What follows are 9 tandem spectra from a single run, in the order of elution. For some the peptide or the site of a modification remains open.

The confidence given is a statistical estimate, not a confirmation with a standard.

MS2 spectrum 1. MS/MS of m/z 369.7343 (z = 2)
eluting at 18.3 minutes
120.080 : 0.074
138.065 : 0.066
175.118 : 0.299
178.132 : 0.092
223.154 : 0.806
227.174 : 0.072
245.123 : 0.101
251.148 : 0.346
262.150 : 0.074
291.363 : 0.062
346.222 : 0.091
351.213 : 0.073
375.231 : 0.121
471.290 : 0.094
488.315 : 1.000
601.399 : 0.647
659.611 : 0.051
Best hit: HGGLVKK
Match probability: 60%
Marked peaks:
  601.399 y6

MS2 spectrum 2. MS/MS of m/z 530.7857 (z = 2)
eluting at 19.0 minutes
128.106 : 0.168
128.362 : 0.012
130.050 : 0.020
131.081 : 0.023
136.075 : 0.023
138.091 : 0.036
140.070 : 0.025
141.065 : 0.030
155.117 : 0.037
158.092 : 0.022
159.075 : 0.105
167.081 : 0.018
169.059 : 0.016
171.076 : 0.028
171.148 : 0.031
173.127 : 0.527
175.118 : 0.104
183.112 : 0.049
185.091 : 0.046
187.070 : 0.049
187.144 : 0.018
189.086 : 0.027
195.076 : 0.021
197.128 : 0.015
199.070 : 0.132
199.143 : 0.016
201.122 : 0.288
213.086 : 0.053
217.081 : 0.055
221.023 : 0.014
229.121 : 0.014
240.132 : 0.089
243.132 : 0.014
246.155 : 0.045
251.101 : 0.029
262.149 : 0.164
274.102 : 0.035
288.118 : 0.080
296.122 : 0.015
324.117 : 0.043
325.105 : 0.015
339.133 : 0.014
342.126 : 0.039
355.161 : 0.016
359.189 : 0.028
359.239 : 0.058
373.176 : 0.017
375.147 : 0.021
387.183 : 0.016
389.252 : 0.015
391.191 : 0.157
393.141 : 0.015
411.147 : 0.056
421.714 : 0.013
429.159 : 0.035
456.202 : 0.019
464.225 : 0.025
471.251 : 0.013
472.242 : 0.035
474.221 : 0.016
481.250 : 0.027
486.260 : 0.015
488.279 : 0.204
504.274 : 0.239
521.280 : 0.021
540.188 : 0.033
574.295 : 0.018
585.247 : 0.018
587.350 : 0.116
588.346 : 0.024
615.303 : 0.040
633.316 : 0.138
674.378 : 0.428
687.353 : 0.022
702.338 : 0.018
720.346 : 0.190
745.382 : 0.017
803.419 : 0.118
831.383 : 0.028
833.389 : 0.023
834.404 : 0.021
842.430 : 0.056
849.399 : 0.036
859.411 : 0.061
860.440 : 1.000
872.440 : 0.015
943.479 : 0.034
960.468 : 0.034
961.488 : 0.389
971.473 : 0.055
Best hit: VTGESVEIAR
Match probability: 99%
Modifications: none | Precursor error: +0.8 ppm | Cleavages seen: 9 of 9 | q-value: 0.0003 | Order taken from the database: none
Marked peaks:
  131.081 internal-TG-CO
  141.065 internal-TG-H2O
  158.092 y1-NH3
  159.075 internal-TG
  169.059 internal-GE-H2O
  173.127 a2
  175.118 y1
  183.112 b2-H2O
  187.070 internal-GE
  189.086 internal-ES-CO
  199.070 internal-ES-H2O
  201.122 b2
  217.081 internal-ES
  240.132 b3-H2O
  243.132 internal-EI
  246.155 y2
  274.102 internal-GES
  288.118 internal-TGE
  359.189 a4
  359.239 y3
  375.147 internal-TGES
  387.183 b4
  421.714 y8-H2O++
  456.202 b5-H2O
  471.251 y4-NH3
  472.242 y9-H2O++
  474.221 b5
  481.250 y9++
  488.279 y4
  587.350 y5
  674.378 y6
  702.338 b7
  803.419 y7
  842.430 y8-H2O
  860.440 y8
  943.479 y9-H2O
  961.488 y9

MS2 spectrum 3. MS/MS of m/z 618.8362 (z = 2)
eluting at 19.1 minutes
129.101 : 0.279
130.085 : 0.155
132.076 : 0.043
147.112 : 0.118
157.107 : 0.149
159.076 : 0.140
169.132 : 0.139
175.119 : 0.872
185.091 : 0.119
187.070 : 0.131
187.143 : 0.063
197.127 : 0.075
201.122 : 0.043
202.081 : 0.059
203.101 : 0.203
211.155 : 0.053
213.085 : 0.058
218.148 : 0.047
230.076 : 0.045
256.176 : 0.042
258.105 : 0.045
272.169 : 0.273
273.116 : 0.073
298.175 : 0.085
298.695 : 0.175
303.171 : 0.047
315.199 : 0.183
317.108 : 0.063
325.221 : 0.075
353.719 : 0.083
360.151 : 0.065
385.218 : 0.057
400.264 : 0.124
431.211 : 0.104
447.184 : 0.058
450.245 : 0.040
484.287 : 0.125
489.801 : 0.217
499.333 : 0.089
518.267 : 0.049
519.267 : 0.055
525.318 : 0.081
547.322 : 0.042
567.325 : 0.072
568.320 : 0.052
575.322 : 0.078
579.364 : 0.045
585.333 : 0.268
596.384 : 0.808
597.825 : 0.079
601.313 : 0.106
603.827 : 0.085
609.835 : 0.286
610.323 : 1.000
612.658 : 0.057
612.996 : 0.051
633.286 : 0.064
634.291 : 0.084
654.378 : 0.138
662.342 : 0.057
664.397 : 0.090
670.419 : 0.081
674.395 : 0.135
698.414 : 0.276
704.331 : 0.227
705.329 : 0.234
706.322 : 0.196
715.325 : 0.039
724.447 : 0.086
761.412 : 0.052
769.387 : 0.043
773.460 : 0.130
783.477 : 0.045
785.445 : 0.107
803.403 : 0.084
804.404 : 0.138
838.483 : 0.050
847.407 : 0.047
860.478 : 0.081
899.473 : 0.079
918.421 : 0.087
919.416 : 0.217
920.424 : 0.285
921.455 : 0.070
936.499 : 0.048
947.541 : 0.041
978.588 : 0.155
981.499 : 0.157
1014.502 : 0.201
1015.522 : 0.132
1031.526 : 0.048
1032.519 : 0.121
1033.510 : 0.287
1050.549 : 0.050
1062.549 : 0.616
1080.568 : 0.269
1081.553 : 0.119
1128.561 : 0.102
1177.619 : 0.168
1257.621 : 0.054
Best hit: RVGYVVVSSDR
Match probability: 99%
Modifications: none | Precursor error: -3.5 ppm | Cleavages seen: 8 of 10 | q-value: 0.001 | Order taken from the database: G3-Y4
Marked peaks:
  157.107 y1-H2O
  175.119 y1
  256.176 b2
  273.116 y2-NH3
  360.151 y3-NH3
  447.184 y4-NH3
  575.322 b5
  609.835 prec-H2O++
  610.323 prec-NH3++
  662.342 y6
  674.395 b6
  761.412 y7
  773.460 b7
  947.541 b9
  981.499 y9
  1062.549 b10
  1080.568 y10
Likely interfering peptide: RVEVTISNDNQPVKPR (3+, m/z 618.01): y2 272.169, b3 385.218, y3 400.264, b4 484.287, y4 499.333, b5 585.333, y5 596.384, b6 698.414, y6 724.447, b7 785.445, y7 838.483, b10 1128.561

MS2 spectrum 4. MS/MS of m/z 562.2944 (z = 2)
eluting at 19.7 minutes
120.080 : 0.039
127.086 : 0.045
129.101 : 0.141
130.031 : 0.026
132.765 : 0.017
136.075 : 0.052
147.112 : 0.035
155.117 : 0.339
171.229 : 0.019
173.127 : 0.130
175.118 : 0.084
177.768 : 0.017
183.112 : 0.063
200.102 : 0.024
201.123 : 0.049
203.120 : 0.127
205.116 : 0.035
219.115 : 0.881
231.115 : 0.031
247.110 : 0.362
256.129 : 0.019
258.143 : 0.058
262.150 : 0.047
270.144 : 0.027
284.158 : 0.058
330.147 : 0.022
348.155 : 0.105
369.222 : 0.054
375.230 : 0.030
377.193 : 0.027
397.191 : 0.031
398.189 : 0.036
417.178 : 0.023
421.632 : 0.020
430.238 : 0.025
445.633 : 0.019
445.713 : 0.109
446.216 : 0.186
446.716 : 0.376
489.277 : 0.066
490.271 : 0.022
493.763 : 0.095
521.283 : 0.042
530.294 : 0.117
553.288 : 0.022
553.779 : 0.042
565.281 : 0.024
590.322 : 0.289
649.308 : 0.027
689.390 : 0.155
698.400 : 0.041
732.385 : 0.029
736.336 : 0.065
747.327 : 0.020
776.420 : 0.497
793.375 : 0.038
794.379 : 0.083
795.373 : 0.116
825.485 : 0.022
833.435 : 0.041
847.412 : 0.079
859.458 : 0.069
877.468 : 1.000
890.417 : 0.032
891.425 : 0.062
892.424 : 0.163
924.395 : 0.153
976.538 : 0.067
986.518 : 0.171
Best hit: M(+15.99)VTSVTNLSR
Match probability: 99%
Modifications: oxidation on M1 | Precursor error: +3.5 ppm | Cleavages seen: 9 of 9 | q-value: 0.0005 | Order taken from the database: none
Marked peaks:
  173.127 internal-VT-CO
  175.118 y1
  183.112 b2-CH4SO
  201.123 internal-VT
  219.115 a2
  247.110 b2
  262.150 y2
  284.158 b3-CH4SO
  330.147 b3-H2O
  348.155 b3
  375.230 y3
  417.178 b4-H2O
  430.238 y8-H2O++
  489.277 y4
  530.294 prec-CH4SO++
  553.288 prec-H2O++
  553.779 prec-NH3++
  590.322 y5
  689.390 y6
  776.420 y7
  859.458 y8-H2O
  877.468 y8
  976.538 y9

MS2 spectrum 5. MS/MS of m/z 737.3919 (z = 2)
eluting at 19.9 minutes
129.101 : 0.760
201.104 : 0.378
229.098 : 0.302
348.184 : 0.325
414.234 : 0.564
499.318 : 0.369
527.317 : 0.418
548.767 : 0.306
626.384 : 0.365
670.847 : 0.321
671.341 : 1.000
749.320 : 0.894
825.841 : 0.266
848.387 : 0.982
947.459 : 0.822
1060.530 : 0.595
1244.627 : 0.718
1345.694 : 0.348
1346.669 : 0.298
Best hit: KGEVIVVC(+57.02)GPSGSGK
Match probability: 90%
Modifications: carbamidomethylation on C8 | Precursor error: +2.4 ppm | Cleavages seen: 6 of 14 | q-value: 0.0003 | Order taken from the database: G2-V4, C8-S11, G12-K15
Marked peaks:
  129.101 y1-H2O
  348.184 y4
  414.234 b4
  499.318 a5
  527.317 b5
  626.384 b6
  749.320 y8
  848.387 y9
  947.459 y10
  1060.530 y11
  1345.694 y14

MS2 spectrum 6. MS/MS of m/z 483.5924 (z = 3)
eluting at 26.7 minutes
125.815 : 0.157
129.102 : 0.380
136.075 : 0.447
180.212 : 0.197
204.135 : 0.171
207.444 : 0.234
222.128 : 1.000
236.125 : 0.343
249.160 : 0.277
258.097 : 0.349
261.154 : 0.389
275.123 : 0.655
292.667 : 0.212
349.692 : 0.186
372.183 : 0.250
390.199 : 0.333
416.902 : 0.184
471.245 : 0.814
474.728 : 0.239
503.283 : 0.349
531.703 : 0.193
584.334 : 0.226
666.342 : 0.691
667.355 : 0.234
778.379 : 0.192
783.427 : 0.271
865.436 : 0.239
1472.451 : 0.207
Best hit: HHPVLAQYLEGGK
Match probability: 99%
Modifications: none | Precursor error: -1.3 ppm | Cleavages seen: 9 of 12 | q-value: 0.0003 | Order taken from the database: A6-Q7, G12-K13
Marked peaks:
  129.102 y1-H2O
  136.075 Imm-Y
  204.135 y2
  236.125 b4++
  261.154 y3
  275.123 b2
  292.667 b5++
  372.183 b3
  390.199 y4
  471.245 b4
  503.283 y5
  584.334 b5
  666.342 y6
  783.427 b7
  865.436 y8

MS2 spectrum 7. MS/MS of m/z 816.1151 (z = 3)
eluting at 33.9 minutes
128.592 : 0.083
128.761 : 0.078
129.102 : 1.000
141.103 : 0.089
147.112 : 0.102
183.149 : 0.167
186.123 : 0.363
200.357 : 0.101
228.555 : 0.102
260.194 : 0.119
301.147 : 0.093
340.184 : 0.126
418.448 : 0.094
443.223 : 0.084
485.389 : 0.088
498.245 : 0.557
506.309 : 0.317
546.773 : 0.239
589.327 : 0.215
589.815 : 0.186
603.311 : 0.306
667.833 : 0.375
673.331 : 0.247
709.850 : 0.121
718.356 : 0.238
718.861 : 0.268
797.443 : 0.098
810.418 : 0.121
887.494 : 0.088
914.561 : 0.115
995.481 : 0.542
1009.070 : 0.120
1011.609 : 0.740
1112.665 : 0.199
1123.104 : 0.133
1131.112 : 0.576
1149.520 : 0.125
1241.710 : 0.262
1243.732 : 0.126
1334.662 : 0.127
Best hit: GKDESRPPQPIETPVTNNIILK
Match probability: 99%
Modifications: none | Precursor error: +0.3 ppm | Cleavages seen: 12 of 21 | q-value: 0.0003 | Order taken from the database: G1-K2, S5-R6, P7-Q9, V15-I20
Marked peaks:
  129.102 y1-H2O
  147.112 y1
  186.123 b2
  260.194 y2
  301.147 b3
  340.184 internal-PIE
  443.223 internal-TNNI
  498.245 b9++
  506.309 y9++
  546.773 b10++
  603.311 b11++
  667.833 b12++
  673.331 b6
  709.850 b13-NH3++
  718.356 b13++
  718.861 b13++ 13C
  887.494 y16++
  914.561 y8
  995.481 b9
  1009.070 y18++
  1011.609 y9
  1112.665 y10
  1131.112 y20++
  1241.710 y11
  1334.662 b12

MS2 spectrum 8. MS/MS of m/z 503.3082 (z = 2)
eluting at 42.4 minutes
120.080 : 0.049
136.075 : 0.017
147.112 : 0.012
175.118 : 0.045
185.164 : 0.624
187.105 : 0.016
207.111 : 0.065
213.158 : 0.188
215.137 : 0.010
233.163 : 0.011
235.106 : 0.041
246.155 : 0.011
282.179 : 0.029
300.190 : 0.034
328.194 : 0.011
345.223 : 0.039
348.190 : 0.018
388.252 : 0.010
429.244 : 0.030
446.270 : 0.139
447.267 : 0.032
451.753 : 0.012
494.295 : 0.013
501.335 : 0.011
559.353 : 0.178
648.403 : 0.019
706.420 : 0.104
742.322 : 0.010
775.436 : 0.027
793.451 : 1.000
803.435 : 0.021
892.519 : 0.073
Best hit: LVSFITGLR
Match probability: 99%
Modifications: none | Precursor error: -0.0 ppm | Cleavages seen: 7 of 8 | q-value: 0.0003 | Order taken from the database: G7-L8
Marked peaks:
  120.080 Imm-F
  175.118 y1
  185.164 a2
  187.105 internal-VS
  207.111 internal-SF-CO
  213.158 b2
  215.137 internal-IT
  235.106 internal-SF
  282.179 b3-H2O
  300.190 b3
  328.194 y3-NH3
  345.223 y3
  348.190 internal-SFI
  429.244 b4-H2O
  446.270 y4
  494.295 prec-H2O++
  559.353 y5
  706.420 y6
  775.436 y7-H2O
  793.451 y7
  892.519 y8

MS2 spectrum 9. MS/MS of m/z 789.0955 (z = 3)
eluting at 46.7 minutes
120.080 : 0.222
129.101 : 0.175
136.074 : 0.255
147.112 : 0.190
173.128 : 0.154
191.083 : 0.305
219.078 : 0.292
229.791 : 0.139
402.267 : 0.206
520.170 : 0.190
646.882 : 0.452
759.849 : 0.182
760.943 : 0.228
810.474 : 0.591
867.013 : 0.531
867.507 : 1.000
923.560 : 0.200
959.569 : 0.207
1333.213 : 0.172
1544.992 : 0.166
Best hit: M(+15.99)ADDAIIVLDPVNRPVIDAALK
Match probability: 90%
Modifications: oxidation on M1 | Precursor error: -3.2 ppm | Cleavages seen: 8 of 21 | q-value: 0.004 | Order taken from the database: M1-A2, D3-A5, L9-D10, P11-D18, A19-L21
Marked peaks:
  129.101 y1-H2O
  147.112 y1
  191.083 a2
  219.078 b2
  402.267 y4
  520.170 b5
  646.882 y12++
  760.943 y14++
  810.474 y15++
  867.013 y16++
  923.560 y17++

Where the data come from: For digestion, trypsin was used. Data were collected with HCD fragmentation on Orbitrap Exploris 480.